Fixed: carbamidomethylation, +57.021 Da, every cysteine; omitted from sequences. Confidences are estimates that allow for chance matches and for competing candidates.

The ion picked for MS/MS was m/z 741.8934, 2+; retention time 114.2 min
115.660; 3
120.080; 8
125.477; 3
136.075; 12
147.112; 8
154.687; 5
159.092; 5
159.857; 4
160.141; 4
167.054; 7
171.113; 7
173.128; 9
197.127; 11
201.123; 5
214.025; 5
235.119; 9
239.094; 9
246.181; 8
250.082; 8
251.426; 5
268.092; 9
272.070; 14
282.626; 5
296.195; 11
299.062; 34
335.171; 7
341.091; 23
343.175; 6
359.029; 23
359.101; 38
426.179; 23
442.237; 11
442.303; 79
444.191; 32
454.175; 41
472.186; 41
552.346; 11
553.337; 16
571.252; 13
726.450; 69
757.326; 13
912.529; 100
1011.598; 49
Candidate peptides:
1. (pyro)-QCSIVWGVQPVVK - 0.99
Mods: cyclisation to pyroglutamate on the N-terminus | Molecular formula: C68H107N17O18S | Cleavages seen: 8 of 12 | Protein: Pyruvate kinase (pyk, Q99TG5) | Organism: Staphylococcus aureus
Peak annotations:
147.112: y1
159.092: immonium W
173.128: int. SI-CO
197.127: int. PV
201.123: int. SI
246.181: y2
272.070: b2
296.195: int. PVV
341.091: b3-H2O
343.175: int. VWG
359.101: b3
442.303: y4
444.191: a4
454.175: b4-H2O
472.186: b4
553.337: y5-NH3
571.252: b5
726.450: y7
757.326: b6
912.529: y8
1011.598: y9

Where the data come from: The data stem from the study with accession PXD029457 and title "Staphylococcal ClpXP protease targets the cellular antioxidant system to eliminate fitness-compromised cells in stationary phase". This sample is of Staphylococcus aureus origin. Proteolytic enzyme: trypsin. Source instrument: Orbitrap Fusion Lumos.